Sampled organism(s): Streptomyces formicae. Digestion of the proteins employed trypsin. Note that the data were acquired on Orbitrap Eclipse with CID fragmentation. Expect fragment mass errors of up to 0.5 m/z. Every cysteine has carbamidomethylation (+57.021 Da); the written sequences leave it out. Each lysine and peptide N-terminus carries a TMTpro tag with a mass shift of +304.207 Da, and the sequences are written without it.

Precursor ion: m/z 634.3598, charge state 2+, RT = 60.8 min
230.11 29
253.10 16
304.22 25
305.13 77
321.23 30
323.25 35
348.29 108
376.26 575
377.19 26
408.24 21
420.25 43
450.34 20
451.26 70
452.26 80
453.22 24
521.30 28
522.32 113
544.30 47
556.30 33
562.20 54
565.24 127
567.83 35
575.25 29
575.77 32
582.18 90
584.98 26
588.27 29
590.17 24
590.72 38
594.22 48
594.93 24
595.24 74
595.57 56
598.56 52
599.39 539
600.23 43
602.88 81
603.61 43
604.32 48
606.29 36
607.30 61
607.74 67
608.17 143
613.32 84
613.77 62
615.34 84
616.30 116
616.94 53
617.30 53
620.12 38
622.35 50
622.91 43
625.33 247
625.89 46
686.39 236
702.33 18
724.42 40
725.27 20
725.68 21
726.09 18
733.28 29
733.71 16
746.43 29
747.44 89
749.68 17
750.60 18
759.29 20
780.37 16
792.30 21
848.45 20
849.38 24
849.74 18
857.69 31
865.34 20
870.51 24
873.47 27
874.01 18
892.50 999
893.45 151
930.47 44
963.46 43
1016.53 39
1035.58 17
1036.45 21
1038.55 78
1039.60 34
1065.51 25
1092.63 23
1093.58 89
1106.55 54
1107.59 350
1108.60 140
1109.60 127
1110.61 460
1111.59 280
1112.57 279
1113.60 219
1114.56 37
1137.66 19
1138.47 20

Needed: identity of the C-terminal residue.
Arginine (R)

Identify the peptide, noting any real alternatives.
APAAAPFYR
Reliability: confident
Lower-ranked matches: none

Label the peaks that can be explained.
321.23 [y2-NH3]; 348.29 [a1]; 376.26 [b1]; 377.19 [b1 isotope]; 544.30 [b3]; 565.24 [y4-NH3]; 582.18 [y4]; 615.34 [b4]; 625.33 [precursor-H2O(2+)]; 686.39 [b5]; 724.42 [y6]; 725.27 [y6 isotope]; 892.50 [y8]; 893.45 [y8 isotope]; 930.47 [b7]; 1093.58 [b8]

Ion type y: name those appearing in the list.
y4, y6 and y8.

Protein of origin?
Putative helicase protein (KY5_3109c, A0A291Q9F3), residues 145 to 153 (not unique: other genes encoding it, 1).